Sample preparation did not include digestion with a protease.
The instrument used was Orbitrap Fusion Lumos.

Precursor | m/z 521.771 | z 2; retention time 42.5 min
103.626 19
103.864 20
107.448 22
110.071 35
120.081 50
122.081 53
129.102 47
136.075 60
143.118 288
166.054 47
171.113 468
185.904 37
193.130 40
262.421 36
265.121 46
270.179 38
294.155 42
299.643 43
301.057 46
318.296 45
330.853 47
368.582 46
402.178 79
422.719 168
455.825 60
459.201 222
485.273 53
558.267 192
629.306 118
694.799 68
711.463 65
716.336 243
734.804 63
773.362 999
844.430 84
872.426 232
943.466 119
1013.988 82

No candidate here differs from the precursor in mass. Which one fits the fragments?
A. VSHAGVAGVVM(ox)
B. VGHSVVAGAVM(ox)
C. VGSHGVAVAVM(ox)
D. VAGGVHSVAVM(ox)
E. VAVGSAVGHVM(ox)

E = VAVGSAVGHVM(ox).

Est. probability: 99%
Ions assigned: H immonium (110.071); a2 (143.118); y1 (166.054); b2 (171.113); y2 (265.121); b3 (270.179); int VGH (294.155); y3 (402.178); y4 (459.201); b6 (485.273); y5 (558.267); y6 (629.306); y7 (716.336); y8 (773.362); y9 (872.426); y10 (943.466)